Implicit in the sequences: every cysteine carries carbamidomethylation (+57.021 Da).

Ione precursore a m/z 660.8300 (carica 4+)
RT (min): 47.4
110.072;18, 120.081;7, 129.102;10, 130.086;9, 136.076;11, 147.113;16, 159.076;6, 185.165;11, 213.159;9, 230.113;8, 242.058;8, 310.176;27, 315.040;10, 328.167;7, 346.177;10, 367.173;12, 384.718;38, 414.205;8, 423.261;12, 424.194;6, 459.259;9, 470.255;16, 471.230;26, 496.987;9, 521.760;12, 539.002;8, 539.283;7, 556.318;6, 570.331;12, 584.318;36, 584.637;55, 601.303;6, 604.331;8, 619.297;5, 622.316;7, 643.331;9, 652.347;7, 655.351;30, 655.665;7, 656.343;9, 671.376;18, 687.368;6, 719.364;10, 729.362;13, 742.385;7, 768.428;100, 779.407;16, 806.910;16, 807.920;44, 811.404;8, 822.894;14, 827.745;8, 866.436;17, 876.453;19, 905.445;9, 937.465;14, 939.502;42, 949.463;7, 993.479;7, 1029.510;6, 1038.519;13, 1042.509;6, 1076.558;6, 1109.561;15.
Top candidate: SN(deam)GFPRTQHGPSPTVHPIQSPQNR - high
Molecular formula: C113H174N38O36
Precursor error: -1.7 ppm
Bond coverage: 8 of 23
From protein: Cytosolic arginine sensor for mTORC1 subunit 1 (CASTOR1, Q8WTX7)
Location: 160-183
Residues the ladder does not order: S1-Q8, P11-S12, P13-V15, P17-I18, S20-R24
Matched peaks:
y(5) 601.303
y(6) 729.362
y(8) 939.502
y(8)²⁺ 470.255
y(9) 1076.558
y(12)²⁺ 687.368
y(14)²⁺ 779.407
y(15)²⁺ 807.920
y(16)²⁺ 876.453
y(16)³⁺ 584.637
internal-TQH 367.173
internal-TQHG 424.194
imm H 110.072
imm F 120.081

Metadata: Source organism: Homo sapiens. Acquired with HCD fragmentation.